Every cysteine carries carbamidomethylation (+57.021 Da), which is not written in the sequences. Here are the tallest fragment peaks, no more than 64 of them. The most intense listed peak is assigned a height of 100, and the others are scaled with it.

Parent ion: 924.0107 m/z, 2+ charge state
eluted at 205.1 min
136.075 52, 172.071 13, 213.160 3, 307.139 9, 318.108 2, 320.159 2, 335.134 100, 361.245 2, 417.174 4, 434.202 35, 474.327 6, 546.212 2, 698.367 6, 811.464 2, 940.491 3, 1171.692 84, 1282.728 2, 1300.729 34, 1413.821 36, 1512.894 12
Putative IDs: {"NGYVIEPSTEALVLTLK": "90%"}
Precursor error: -1.0 ppm
Matched intensity: 97%
Bond coverage: 7 of 16
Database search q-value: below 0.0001
From protein: Glycosyl transferase (PP_1786, Q88LZ0)
Residues: 1084-1100
Organism: Pseudomonas putida
Measured neutral mass: 1846.007 Da
Stretches of unproven order: N1-G2, P7-V13, T15-K17
Peak assignments: 361.245 [y3], 474.327 [y4], 1171.692 [y11], 1300.729 [y12], 1413.821 [y13], 1512.894 [y14], 172.071 [b2], 335.134 [b3], 434.202 [b4], 1282.728 [y12-18], 318.108 [b3-17], 417.174 [b4-17], 307.139 [a3], 213.160 [int. VI], 320.159 [int. GYV], 136.075 [imm(Y)]

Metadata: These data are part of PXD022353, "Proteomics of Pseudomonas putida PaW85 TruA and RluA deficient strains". The sample material stems from Pseudomonas putida KT2440. Conditions of this sample: strain: PaW85 (KT2440 isogenic); material: whole cells; genotype: truA deletion; medium: M9 glucose + casamino acids; time: mid-log phase. Enzymatic digestion was performed using trypsin. What were the spectra measured on? LTQ Orbitrap XL.